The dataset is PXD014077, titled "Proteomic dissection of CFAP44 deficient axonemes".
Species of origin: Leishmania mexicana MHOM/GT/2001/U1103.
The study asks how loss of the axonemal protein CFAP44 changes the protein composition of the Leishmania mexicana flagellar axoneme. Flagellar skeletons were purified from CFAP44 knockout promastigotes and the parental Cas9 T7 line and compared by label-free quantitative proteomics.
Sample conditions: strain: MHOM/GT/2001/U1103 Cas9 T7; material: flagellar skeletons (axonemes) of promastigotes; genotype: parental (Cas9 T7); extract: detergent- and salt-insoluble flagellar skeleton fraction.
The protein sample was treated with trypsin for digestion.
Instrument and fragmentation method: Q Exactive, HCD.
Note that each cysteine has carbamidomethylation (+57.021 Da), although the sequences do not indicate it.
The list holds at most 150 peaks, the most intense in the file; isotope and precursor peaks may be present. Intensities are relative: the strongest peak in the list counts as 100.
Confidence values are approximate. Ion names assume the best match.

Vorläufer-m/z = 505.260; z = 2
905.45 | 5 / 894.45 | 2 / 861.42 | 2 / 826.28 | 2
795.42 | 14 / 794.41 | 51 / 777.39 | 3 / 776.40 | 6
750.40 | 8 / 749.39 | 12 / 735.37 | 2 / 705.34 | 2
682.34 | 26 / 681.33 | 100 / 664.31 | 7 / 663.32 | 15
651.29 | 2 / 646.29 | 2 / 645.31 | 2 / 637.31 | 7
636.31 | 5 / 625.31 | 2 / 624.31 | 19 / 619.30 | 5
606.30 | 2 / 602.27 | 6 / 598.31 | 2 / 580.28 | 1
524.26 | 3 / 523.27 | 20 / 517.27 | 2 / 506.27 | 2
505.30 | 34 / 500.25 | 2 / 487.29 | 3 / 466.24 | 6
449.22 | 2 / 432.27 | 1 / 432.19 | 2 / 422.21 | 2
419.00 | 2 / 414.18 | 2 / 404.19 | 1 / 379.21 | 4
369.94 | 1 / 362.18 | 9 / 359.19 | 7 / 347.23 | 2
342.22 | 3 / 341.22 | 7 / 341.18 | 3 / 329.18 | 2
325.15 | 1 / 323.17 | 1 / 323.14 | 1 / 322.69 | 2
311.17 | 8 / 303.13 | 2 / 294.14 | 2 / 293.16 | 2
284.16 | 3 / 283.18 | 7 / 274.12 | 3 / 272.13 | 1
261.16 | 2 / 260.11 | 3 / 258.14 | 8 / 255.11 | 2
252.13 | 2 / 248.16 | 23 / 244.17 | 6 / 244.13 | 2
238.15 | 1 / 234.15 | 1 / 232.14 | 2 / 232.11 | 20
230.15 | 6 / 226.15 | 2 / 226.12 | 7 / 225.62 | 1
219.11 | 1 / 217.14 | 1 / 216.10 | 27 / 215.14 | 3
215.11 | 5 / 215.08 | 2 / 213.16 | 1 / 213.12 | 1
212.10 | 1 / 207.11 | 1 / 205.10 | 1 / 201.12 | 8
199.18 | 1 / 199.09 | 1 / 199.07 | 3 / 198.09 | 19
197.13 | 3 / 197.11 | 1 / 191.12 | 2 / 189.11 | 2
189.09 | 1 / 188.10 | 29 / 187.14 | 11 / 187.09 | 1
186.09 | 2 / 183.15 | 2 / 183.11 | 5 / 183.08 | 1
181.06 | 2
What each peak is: y2 +GR (232.14), y3 +F (379.21), y4 +S (466.24), y5 +G (523.27), y6 +T (624.31), y7 +G (681.33), y8 +L (794.41), b2 +NT (216.10), b3 +L (329.18), y2-NH3 (215.11), y3-NH3 (362.18), y4-NH3 (449.22), y6-H2O (606.30), y7-H2O (663.32), y8-H2O (776.40), y8-NH3 (777.39), b2-H2O (198.09), b2-NH3 (199.07), b3-H2O (311.17), a2 (188.10), int TL-CO (187.14), int TL-H2O (197.13), int FG (205.10), int TL (215.14), int GTGS (303.13), a2 isotope (189.11), b2-H2O isotope (199.09), y6 isotope (625.31), y7 isotope (682.34), y8 isotope (795.42)
Candidate: NTLGTGSFGR (highly likely)
Formula: C42H68N14O15; Matched intensity: 57%; Residues whose order the peaks leave open: N1-T2, G9-R10